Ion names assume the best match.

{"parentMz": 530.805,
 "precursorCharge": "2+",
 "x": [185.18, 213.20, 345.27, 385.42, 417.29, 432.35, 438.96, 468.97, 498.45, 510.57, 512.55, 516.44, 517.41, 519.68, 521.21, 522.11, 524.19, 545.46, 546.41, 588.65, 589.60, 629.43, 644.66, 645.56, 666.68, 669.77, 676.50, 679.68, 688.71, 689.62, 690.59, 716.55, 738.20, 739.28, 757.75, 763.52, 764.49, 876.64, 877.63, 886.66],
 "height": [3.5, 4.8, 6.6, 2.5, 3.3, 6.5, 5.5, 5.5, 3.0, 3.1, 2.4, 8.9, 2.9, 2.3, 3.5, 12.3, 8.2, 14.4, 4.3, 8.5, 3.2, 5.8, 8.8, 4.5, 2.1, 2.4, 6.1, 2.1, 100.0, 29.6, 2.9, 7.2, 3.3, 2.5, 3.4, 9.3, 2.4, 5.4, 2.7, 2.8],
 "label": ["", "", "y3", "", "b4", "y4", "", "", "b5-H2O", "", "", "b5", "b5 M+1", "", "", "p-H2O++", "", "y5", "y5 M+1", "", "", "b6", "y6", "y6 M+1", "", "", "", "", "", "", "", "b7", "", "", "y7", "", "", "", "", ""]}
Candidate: SSELVISGLR, 99%
PTMs: none; Calculated mass: 1059.5924 Da; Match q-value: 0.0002; Protein: Uncharacterized protein (SELMODRAFT_425597, D8STM0); Order taken from the database: S1-E3, G8-R10

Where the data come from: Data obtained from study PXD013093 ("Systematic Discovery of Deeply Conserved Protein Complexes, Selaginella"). Taxonomy: Selaginella moellendorffii. The sample: run type: fraction series; material: green tissue; extract: native protein extract, size exclusion chromatography; fraction: SEC fraction 05. Protease for the digest: trypsin. Recorded on Orbitrap Fusion Lumos. Low-resolution MS/MS; allow 0.5 m/z on fragment masses.